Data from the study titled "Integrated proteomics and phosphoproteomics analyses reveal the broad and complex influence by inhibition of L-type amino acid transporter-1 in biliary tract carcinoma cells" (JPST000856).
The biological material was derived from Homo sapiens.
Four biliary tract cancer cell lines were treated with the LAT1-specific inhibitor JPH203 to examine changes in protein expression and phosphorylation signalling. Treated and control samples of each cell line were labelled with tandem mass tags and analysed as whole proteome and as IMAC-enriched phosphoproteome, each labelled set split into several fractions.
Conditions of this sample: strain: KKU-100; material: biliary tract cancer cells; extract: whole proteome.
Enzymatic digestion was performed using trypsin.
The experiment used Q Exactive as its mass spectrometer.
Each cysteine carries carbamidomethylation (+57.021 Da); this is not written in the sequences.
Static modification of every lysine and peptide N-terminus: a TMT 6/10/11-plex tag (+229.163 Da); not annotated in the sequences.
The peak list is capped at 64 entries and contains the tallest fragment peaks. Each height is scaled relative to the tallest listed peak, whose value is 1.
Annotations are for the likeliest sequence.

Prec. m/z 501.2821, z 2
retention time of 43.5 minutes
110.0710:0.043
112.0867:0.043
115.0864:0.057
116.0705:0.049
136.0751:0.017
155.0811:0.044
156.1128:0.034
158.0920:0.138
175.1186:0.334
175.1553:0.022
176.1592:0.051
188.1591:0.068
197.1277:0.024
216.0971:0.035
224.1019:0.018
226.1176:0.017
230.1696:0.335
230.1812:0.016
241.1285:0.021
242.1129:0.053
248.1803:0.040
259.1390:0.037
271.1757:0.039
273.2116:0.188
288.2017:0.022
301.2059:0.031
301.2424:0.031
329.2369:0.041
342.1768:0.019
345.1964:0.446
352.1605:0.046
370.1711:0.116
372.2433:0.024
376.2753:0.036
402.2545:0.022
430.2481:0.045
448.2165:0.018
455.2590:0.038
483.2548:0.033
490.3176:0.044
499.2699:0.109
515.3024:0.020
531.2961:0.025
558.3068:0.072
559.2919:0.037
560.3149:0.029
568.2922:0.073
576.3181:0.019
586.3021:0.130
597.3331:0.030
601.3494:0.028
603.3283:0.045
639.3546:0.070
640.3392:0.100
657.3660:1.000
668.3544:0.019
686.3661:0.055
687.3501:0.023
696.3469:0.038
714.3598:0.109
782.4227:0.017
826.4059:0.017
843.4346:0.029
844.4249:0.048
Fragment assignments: y1 +R 175.12 | y2 +L 288.20 | y5 +GSQ 560.31 | y6 +P 657.37 | b1 +D 345.20 | b3 +PG 499.27 | b4 +S 586.30 | b5 +Q 714.36 | y1-NH3 158.09 | y2-NH3 271.18 | y6-H2O 639.35 | y6-NH3 640.34 | b4-H2O 568.29 | b5-H2O 696.35 | a4 558.31 | a5 686.37 | PG internal 155.08 | SQ internal 216.10 | PGS-H2O internal 224.10 | PGS internal 242.11 | PGSQ internal 370.17 | PGSQL internal 483.25 | imm. R-NH3 112.09 | whole tag 230.17
Peptide call: DPGSQLR - confident
Error: -0.8 ppm; Bond coverage: 6 of 6; Protein's organism: Homo sapiens